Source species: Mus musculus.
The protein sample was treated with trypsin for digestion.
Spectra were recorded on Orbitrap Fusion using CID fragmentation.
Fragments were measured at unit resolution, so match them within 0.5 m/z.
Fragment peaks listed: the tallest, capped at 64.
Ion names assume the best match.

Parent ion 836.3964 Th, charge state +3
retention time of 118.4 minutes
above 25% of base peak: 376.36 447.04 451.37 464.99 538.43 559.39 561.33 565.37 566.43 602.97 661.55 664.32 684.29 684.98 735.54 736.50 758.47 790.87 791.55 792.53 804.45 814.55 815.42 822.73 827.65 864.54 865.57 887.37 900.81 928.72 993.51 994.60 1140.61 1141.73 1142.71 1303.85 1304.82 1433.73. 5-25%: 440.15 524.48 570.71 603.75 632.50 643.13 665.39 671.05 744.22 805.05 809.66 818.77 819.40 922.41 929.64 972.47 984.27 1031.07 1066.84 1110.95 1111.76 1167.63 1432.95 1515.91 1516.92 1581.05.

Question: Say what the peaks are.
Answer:
451.37	y3
565.37	y4
664.32	y5
735.54	y6
864.54	y7
993.51	y8
1140.61	y9
570.71	y9++
1303.85	y10
1432.95	y11
559.39	b3
791.55	b5
928.72	b6
464.99	b6++
538.43	b7++
602.97	b8++
684.29	b9++
822.73	b11++
887.37	b12++
922.41	b13++
1110.95	b16++
632.50	a4
566.43	y4 isotope
665.39	y5 isotope
792.53	b5 isotope
865.57	y7 isotope
929.64	b6 isotope
994.60	y8 isotope
1141.73	y9 isotope
1304.82	y10 isotope

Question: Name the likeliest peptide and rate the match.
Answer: (tmt)-SIETMHM(ox)EYFEEAVNYLR (near certain, 98%)